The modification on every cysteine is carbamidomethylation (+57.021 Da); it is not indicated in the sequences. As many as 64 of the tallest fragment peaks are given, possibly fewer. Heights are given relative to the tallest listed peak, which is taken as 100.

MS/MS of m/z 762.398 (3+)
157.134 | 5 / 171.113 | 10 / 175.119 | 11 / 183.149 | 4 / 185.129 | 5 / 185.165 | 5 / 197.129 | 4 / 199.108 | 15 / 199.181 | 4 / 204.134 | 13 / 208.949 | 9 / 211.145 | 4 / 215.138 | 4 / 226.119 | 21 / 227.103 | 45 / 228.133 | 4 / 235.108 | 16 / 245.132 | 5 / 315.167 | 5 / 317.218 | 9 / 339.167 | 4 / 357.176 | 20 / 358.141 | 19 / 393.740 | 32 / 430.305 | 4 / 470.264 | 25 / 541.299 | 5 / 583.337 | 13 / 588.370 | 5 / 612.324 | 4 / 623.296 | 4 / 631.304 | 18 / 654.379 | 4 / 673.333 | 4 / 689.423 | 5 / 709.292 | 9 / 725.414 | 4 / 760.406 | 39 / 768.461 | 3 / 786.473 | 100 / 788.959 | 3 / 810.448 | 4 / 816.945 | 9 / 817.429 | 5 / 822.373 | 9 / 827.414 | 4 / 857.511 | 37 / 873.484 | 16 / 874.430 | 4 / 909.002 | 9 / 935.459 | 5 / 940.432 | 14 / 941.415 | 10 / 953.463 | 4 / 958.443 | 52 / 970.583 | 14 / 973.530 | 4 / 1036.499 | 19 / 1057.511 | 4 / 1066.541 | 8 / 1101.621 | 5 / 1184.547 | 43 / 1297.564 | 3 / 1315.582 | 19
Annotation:
- internal LA-28, 157.134
- internal LG, 171.113
- internal LA, 185.129
- internal PT, 199.108
- y2, 204.134
- internal PQ, 226.119
- internal PE, 227.103
- internal ML, 245.132
- y3, 317.218
- internal APTS, 357.176
- internal MPE, 358.141
- y8(2+), 393.740
- y4, 430.305
- internal PTSAI, 470.264
- y6, 588.370
- b7, 673.333
- y7, 689.423
- y8-18, 768.461
- y8, 786.473
- b9, 827.414
- y9, 857.511
- b10-18, 940.432
- b10-17, 941.415
- b10, 958.443
- y10, 970.583
- y11, 1101.621
- b12, 1184.547
- b13-18, 1297.564
- b13, 1315.582
Ranking: {"YLGPQGGPGMPEMLAPTSAIIGK": "confident, 99%"}
PTMs: none
Formula: C102H165N25O30S2
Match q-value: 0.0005
Residues whose order the peaks leave open: Y1-G7, P8-G9, P11-E12, S18-A19, G22-K23

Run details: The specimen is from Burkholderia sp. H5.7(2011). Conditions of this sample: strain: SRS-46; genome: SAMN08567954; material: cells; treatment: untreated (no uranium); dose: 0 µM uranium; time: 1 day; medium: 4 M medium with 0.04% yeast extract. Proteolysis was carried out with trypsin. MS/MS acquired on Q Exactive.